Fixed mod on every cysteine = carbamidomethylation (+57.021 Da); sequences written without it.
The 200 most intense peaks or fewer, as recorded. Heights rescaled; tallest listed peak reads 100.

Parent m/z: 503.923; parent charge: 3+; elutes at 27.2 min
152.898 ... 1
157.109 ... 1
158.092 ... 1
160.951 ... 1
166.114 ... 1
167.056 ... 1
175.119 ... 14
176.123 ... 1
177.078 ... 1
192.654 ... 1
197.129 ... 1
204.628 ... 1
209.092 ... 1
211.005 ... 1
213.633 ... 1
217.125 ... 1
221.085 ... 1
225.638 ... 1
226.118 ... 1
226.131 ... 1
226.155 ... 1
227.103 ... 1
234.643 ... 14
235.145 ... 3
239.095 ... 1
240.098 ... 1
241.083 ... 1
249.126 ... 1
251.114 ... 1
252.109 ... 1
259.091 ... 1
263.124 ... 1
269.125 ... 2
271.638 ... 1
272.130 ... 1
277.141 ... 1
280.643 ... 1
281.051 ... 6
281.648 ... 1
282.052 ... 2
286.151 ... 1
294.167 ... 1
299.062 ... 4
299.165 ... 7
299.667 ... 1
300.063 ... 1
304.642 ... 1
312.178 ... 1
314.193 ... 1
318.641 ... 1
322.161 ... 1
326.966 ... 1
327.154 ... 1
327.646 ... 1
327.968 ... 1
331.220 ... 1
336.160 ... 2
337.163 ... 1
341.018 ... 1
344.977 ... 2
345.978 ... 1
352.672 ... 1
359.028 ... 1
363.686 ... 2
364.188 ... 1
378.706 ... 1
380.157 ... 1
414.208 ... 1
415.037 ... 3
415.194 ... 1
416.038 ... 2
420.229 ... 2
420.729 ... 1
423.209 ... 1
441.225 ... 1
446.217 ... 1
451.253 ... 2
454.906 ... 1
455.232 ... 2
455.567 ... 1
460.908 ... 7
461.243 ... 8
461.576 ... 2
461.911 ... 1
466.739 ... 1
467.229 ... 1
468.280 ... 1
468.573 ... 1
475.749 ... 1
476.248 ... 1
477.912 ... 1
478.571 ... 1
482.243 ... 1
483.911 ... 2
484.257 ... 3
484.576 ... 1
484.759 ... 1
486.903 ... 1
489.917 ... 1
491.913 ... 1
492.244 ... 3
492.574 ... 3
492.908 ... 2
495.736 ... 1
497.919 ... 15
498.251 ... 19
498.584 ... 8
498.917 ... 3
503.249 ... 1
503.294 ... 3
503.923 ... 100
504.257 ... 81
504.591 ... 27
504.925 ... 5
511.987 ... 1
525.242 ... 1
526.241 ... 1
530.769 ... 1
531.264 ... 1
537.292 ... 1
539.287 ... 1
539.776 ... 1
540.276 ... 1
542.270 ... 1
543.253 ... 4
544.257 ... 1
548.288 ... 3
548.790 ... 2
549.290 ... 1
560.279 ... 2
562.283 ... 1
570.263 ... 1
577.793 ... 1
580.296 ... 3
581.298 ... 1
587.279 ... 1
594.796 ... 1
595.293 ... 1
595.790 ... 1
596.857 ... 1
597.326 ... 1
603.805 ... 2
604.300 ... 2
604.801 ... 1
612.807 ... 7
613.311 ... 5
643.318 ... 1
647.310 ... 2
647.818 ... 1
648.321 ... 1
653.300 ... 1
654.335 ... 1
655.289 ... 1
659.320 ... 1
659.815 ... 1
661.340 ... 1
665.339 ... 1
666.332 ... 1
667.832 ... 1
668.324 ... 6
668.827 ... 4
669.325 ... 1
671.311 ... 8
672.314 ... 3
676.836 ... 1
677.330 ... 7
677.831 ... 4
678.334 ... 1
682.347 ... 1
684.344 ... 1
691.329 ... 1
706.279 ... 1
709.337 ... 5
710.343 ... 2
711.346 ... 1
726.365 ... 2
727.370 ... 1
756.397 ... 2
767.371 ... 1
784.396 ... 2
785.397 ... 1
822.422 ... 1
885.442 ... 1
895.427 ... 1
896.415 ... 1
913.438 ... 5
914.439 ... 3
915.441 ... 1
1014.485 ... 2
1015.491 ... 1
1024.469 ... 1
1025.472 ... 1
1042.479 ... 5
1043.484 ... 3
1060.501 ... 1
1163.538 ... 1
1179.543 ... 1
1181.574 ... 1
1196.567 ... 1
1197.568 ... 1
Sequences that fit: {"EREQQIEEHRR": "99%"}
Share of listed intensity explained: 80%
Backbone bonds with an ion: 10 of 10
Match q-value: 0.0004
From protein: Drebrin (DBN1, Q16643)
Location: 227-237
Neutral mass: 1508.747 Da
Residues whose order the peaks leave open: none
Matched peaks:
175.119  y1
331.220  y2
166.114  y2^2
468.280  y3
234.643  y3^2
597.326  y4
299.165  y4^2
726.365  y5
363.686  y5^2
420.229  y6^2
484.257  y7^2
548.288  y8^2
612.807  y9^2
460.908  y10^3
286.151  b2
415.194  b3
543.253  b4
272.130  b4^2
671.311  b5
336.160  b5^2
784.396  b6
913.438  b7
1042.479  b8
1179.543  b9
668.324  b10^2
157.109  y1-18
158.092  y1-17
314.193  y2-17
451.253  y3-17
226.131  y3-17^2
580.296  y4-17
709.337  y5-17
822.422  y6-17
475.749  y7-17^2
539.287  y8-18^2
539.776  y8-17^2
603.805  y9-18^2
682.347  y10-17^2
269.125  b2-17
525.242  b4-18
263.124  b4-18^2
653.300  b5-18
327.154  b5-18^2
327.646  b5-17^2
767.371  b6-17
895.427  b7-18
896.415  b7-17
1024.469  b8-18
659.320  b10-18^2
659.815  b10-17^2
643.318  a5
756.397  a6
885.442  a7
1014.485  a8
497.919  p-18^3
498.251  p-17^3
503.923  p^3
241.083  internal EE-18
259.091  internal EE
294.167  internal HR
414.208  internal REQ
423.209  internal EHR
542.270  internal REQQ
176.123  y1+i
235.145  y3^2+i
299.667  y4^2+i
364.188  y5^2+i
420.729  y6^2+i
461.243  y10^3+i
461.576  y10^3+2i
461.911  y10^3+3i
476.248  y7-17^2+i
484.759  y7^2+i
498.584  p-17^3+i
498.917  p-17^3+2i
504.257  p^3+i
504.591  p^3+2i
504.925  p^3+3i
526.241  b4-18+i
540.276  y8-17^2+i
544.257  b4+i
548.790  y8^2+i
549.290  y8^2+2i
581.298  y4-17+i
613.311  y9^2+i
668.827  b10^2+i
669.325  b10^2+2i
672.314  b5+i
710.343  y5-17+i
711.346  y5-17+2i
727.370  y5+i
785.397  b6+i
914.439  b7+i
915.441  b7+2i
1015.491  a8+i
1025.472  b8-18+i
1043.484  b8+i

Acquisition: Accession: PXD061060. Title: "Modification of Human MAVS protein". Sampled organism(s): Homo sapiens. Conditions of this sample: strain: HEK293; material: immunoprecipitated MAVS protein gel band; genotype: MAVS overexpression (plasmid transfection); time: 24 h after transfection; extract: MAVS immunoprecipitation, in-gel trypsin digest. The proteins had been digested by trypsin. Recorded with HCD fragmentation (instrument: Orbitrap Exploris 480).